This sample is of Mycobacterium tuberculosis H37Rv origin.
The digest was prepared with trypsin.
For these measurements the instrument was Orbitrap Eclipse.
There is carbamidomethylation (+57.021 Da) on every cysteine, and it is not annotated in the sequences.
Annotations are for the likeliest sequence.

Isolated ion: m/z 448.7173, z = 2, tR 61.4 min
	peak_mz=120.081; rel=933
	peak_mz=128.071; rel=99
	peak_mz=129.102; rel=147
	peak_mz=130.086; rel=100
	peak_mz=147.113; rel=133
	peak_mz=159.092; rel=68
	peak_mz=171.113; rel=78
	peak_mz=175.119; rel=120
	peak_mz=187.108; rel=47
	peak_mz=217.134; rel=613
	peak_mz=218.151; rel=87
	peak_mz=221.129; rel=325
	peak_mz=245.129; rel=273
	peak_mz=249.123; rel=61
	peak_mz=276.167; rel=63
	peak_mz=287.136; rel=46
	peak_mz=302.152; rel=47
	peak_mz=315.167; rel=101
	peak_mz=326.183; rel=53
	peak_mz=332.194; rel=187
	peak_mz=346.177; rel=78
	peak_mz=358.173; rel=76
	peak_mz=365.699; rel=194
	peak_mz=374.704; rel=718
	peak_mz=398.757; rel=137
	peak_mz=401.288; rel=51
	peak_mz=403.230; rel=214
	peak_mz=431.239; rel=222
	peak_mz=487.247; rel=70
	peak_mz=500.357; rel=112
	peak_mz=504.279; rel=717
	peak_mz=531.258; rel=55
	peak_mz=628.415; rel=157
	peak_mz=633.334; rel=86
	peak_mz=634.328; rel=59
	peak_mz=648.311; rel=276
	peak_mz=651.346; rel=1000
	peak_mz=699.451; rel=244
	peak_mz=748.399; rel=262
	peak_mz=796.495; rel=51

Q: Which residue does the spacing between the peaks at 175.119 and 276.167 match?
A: For a gap of 101.048, the match is threonine (T), with residue mass 101.048.

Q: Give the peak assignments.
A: imm F at 120.081 | a2+ at 221.129 | y5+ at 648.311 | y1+ at 175.119 | imm W at 159.092 | y2+ at 276.167 | b2+ at 249.123

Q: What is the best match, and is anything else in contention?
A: TFGWETR, probability 90%
Likely co-fragmented peptide: FPFTANAK/2 at m/z 448.24, with y1+ at 147.113 | y2+ at 218.151 | b2+ at 245.129 | y3+ at 332.194 | y4+ at 403.230 | y5+ at 504.279 | y6+ at 651.346 | y7+ at 748.399